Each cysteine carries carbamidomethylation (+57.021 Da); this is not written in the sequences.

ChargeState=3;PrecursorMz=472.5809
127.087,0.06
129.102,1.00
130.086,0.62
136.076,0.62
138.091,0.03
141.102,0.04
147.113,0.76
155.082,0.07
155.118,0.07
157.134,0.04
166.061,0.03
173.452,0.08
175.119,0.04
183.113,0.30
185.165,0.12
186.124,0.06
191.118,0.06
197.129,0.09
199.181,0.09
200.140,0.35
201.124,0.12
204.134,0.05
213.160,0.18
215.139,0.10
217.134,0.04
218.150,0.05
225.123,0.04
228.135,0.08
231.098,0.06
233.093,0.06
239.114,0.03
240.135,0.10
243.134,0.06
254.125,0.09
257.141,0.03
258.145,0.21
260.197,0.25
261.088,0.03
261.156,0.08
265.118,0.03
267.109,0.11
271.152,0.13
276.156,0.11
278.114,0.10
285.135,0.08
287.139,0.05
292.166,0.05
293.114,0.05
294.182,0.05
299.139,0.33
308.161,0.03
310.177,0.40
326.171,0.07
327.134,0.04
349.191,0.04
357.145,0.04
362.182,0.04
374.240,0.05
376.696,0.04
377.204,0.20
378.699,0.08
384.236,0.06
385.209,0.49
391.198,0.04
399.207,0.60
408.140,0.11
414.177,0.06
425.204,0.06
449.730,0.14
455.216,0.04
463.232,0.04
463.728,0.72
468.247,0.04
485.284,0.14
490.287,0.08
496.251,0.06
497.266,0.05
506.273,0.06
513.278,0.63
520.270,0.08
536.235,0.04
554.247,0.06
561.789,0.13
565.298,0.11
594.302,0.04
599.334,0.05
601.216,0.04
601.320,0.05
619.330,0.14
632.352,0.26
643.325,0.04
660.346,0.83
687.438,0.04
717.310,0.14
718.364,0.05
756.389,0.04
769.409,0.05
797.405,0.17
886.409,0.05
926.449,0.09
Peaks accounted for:
m/z 147.113: y1
m/z 276.156: y2
m/z 377.204: y3
m/z 490.287: y4
m/z 619.330: y5
m/z 756.389: y6
m/z 378.699: y6(2+)
m/z 271.152: b2
m/z 384.236: b3
m/z 513.278: b4
m/z 257.141: b4(2+)
m/z 660.346: b5
m/z 797.405: b6
m/z 399.207: b6(2+)
m/z 926.449: b7
m/z 463.728: b7(2+)
m/z 520.270: b8(2+)
m/z 129.102: y1-18
m/z 130.086: y1-17
m/z 258.145: y2-18
m/z 601.320: y5-18
m/z 254.125: b2-17
m/z 496.251: b4-17
m/z 643.325: b5-17
m/z 455.216: b7-17(2+)
m/z 561.789: b9-18(2+)
m/z 485.284: a4
m/z 632.352: a5
m/z 769.409: a6
m/z 197.129: internal-IT-18
m/z 215.139: internal-IT
m/z 225.123: internal-IE-18
m/z 231.098: internal-TE
m/z 239.114: internal-HE-28
m/z 243.134: internal-IE
m/z 267.109: internal-HE
m/z 285.135: internal-FH
m/z 414.177: internal-EFH
Candidate peptides: {"NRIEFHEITEK": "secure, 99%"}
Mods: none
Chemical formula: C62H98N18O20
Source protein: DNA topoisomerase 1 (topA, D5RCN1)
Organism: Fusobacterium nucleatum
Order not fixed by the main ion series: N1-R2

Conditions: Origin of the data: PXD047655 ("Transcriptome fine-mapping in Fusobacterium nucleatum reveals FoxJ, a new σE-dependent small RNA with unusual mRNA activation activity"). This sample is of Fusobacterium nucleatum subsp. nucleatum ATCC 23726 origin. Recorded for this sample: strain: ATCC 23726; material: cells; genome: NZ_CP028109.1. The enzyme used for digestion was trypsin. How were the spectra acquired? On Orbitrap Fusion, using HCD.